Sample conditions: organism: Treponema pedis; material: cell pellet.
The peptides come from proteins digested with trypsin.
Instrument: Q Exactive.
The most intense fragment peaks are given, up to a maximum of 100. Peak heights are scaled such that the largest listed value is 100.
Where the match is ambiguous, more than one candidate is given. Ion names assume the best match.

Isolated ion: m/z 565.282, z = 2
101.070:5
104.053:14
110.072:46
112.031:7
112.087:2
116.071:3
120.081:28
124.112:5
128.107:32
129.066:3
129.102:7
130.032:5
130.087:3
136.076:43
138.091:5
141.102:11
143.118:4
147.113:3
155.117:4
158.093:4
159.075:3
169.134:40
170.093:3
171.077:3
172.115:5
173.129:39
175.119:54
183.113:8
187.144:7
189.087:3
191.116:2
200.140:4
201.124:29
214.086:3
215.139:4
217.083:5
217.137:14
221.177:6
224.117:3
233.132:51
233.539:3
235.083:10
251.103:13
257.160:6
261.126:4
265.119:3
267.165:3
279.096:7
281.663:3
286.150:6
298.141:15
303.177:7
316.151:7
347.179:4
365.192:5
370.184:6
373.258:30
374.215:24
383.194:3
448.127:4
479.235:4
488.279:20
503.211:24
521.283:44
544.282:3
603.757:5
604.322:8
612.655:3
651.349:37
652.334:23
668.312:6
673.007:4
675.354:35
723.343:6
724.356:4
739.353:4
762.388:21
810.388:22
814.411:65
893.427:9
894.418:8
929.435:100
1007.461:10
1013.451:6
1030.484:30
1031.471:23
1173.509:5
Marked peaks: 175.119 is y1 +R, 373.258 is y3 +VV, 488.279 is y4 +D, 651.349 is y5 +Y, 814.411 is y6 +Y, 929.435 is y7 +D, 1030.484 is y8 +T, 201.124 is b2 +VT, 316.151 is b3 +D, 158.093 is y1-NH3, 257.160 is y2-NH3, 1013.451 is y8-NH3, 183.113 is b2-H2O, 298.141 is b3-H2O, 173.129 is a2, 189.087 is internal-TD-CO, 217.083 is internal-TD, 251.103 is internal-DY-CO, 279.096 is internal-DY, 112.087 is immonium R-NH3, 136.076 is immonium Y
Top hit: VTDYYDVVR
Assignment confidence: firm
Mods: none
Chemical formula: C51H76N12O17
Matched intensity: 43%
Backbone bonds with an ion: 7 of 8
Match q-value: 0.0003
From protein: CRISPR-associated protein Cas2 (TPE_1977, S6A4H8)
Order not fixed by the main ion series: none